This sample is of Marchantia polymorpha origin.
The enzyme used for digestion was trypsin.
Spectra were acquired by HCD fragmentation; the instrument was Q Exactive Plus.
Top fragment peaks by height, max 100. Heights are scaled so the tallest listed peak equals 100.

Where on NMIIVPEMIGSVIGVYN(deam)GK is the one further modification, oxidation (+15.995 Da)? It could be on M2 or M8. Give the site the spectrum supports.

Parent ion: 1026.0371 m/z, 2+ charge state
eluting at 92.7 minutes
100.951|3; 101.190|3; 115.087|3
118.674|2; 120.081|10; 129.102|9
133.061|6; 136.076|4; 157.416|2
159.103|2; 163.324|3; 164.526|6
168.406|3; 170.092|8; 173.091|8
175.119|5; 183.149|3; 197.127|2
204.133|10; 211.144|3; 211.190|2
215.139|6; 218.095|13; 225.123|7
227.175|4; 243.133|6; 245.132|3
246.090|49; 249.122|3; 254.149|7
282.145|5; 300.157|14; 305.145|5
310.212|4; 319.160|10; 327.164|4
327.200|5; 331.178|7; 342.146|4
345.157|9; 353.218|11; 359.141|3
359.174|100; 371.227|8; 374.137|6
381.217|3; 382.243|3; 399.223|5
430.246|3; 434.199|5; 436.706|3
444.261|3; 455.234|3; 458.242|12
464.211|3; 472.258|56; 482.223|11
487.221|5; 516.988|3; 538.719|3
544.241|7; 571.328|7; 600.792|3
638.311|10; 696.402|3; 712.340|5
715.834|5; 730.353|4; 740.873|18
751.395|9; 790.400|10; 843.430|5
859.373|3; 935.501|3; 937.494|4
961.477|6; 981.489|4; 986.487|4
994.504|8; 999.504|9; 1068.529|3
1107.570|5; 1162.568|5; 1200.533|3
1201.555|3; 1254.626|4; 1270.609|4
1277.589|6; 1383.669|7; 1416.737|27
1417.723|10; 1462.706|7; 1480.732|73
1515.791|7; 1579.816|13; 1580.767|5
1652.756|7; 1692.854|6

Take b3 at 359.174, b4 at 472.258 and y14 at 1480.732: this evidence fits M8 and not M2. The site turns out to be M8: NMIIVPEM(ox)IGSVIGVYN(deam)GK.

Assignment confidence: good
Labelled peaks: y1-H2O 129.10, Imm-Y 136.08, internal VP 197.13, y2 204.13, a2 218.10, internal II 227.18, internal MI 245.13, b2 246.09, internal IVP 310.21, y3 319.16, a3 331.18, b3-NH3 342.15, b3 359.17, internal PEM(ox) 374.14, a4 444.26, b4-NH3 455.23, y4-H2O 464.21, b4 472.26, y4 482.22, internal PEM(ox)I 487.22, internal PEM(ox)IG 544.24, b5 571.33, y6 638.31, y14^2 740.87, y7 751.40, y15^2 790.40, y9 937.49, y12 1254.63, y13 1383.67, y14-CH4SO 1416.74, y14-H2O 1462.71, y14 1480.73, y15-CH4SO 1515.79